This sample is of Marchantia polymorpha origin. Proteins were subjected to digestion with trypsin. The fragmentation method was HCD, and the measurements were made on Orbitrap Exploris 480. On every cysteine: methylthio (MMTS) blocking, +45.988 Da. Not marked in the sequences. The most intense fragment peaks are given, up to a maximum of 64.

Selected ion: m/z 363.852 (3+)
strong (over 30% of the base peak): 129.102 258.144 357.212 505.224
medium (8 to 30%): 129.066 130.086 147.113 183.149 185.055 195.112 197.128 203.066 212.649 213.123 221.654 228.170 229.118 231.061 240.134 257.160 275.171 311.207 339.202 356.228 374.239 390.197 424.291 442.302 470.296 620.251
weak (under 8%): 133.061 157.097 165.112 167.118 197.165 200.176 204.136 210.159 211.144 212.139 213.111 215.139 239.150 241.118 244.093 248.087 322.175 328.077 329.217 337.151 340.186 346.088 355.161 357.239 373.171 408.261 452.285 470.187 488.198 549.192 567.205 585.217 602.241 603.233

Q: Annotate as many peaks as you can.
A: y1 +K at 147.113, y2 +Q at 275.171, y3 +D at 390.197, y4 +D at 505.224, y5 +D at 620.251, b2 +KV at 228.170, b3 +E at 357.212, b4 +I at 470.296, y1-H2O at 129.102, y1-NH3 at 130.086, y2-H2O at 257.160, y2-NH3 at 258.144, y3-NH3 at 373.171, y4-NH3 at 488.198, y5-H2O at 602.241, b2-H2O at 210.159, b2-NH3 at 211.144, b3-H2O at 339.202, b3-NH3 at 340.186, b4-H2O at 452.285, a2 at 200.176, a3 at 329.217, a4 at 442.302, int(DD-CO) at 203.066, int(VE) at 229.118, int(DD) at 231.061, int(DQ) at 244.093, int(DDD) at 346.088

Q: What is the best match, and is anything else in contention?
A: KVEIDDDQK
Confidence: 99%
Close rivals: none found

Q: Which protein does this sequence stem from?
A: 40S ribosomal protein S6 (AXG93_4316s1390, A0A176VUQ7), residues 49 to 57; it is shared, with other genes numbering 3.

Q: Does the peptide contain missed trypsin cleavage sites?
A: Cleavage did not occur after K1; the total is 1.